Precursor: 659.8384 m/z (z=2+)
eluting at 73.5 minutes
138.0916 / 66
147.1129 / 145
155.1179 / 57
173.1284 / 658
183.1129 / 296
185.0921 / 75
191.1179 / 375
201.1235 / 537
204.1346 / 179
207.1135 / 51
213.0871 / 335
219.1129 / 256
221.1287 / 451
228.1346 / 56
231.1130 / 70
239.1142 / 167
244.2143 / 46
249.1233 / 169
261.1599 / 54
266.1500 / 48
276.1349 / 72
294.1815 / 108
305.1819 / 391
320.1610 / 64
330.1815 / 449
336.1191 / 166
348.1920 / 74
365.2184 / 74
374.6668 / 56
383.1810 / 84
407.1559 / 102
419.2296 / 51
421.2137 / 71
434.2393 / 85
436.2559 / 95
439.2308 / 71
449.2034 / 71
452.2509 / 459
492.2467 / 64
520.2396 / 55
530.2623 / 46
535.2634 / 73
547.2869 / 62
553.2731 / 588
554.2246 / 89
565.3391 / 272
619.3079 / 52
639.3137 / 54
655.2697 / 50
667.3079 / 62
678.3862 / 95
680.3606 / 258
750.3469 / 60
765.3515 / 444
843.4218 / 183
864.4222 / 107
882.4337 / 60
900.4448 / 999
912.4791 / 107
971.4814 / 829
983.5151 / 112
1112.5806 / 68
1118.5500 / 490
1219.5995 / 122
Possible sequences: {"VTFAGYDIFTGK": "99%"}
Formula: C63H91N13O18; Mass error: +1.3 ppm; Matched intensity: 70%; Protein match: Eukaryotic translation initiation factor 5A (EHI_186480, C4LVN8); Protein positions: 59-70; Taxon: Entamoeba histolytica; Measured neutral mass: 1317.662 Da; Stretches of unproven order: none
Ion assignments:
900.4448	y8
971.4814	y9
173.1284	a2
201.1235	b2
1118.5500	y10
452.2509	y4
221.1287	TF-CO internal
330.1815	b3-H2O
305.1819	y3
191.1179	FA-CO internal
183.1129	b2-H2O
565.3391	y5
680.3606	y6
219.1129	FA internal
843.4218	y7
204.1346	y2
249.1233	TF internal
336.1191	GYD internal
147.1129	y1
1219.5995	y11
407.1559	AGYD internal
434.2393	y4-H2O
348.1920	b3
276.1349	FAG internal
449.2034	GYDI internal
231.1130	TF-H2O internal
320.1610	TFA internal
882.4337	y8-H2O
261.1599	IF internal
639.3137	b6
419.2296	b4
Looks chimeric with: HTSLNPDVQASFLEAAFK/3 at m/z 659.00, with b2 239.1142, y2 294.1815, y3 365.2184, y4 436.2559, b4 439.2308, b5 553.2731, y6 678.3862, b7 765.3515, b8 864.4222, y8 912.4791, y9 983.5151

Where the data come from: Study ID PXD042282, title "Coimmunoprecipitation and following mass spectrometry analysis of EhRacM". The sample was prepared from Entamoeba histolytica HM-1:IMSS. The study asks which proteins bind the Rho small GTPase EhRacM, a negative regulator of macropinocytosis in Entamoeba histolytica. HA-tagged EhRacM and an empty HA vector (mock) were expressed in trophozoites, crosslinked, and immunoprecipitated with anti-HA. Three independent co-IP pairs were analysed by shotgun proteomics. Sample details: strain: HM-1:IMSS; material: trophozoites; genotype: empty vector (pEhEx-HA mock); treatment: DSP crosslinking; medium: BIS medium; extract: anti-HA co-immunoprecipitation eluate. Digested with trypsin. Analysis was carried out on Orbitrap Fusion Lumos.